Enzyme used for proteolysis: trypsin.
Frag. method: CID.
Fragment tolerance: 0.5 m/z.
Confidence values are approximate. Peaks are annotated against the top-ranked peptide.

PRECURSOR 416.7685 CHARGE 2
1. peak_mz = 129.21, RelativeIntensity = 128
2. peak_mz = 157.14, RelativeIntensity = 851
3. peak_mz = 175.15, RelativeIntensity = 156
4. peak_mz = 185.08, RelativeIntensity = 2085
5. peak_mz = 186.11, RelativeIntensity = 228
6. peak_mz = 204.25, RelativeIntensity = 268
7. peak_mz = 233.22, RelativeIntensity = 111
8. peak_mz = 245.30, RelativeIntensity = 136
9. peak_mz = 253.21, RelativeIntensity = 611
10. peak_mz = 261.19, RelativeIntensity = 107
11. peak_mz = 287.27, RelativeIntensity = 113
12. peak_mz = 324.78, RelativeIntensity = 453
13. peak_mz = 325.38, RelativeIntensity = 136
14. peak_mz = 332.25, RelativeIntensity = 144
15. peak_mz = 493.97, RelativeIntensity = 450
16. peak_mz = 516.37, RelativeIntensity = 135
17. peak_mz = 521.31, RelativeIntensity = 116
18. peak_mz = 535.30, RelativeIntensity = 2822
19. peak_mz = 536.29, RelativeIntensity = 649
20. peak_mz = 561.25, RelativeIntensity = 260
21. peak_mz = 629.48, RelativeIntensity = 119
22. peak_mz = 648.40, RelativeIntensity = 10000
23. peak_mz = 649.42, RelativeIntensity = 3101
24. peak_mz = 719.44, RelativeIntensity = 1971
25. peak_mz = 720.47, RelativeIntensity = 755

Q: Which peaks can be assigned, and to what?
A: y6 = 648.40, y6 iso1 = 649.42, y5 = 535.30, b2 = 185.08, y7 = 719.44, a2 = 157.14, y7 iso1 = 720.47, y5 iso1 = 536.29, y6++ = 324.78, y2 = 204.25

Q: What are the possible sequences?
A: IALFALGK
Match confidence: 99%

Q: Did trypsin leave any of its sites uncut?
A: Zero.

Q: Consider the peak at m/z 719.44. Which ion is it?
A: m/z 719.44 is due to y7, that is, the last 7 residues (ALFALGK), charge 1+.

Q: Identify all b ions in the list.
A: b2.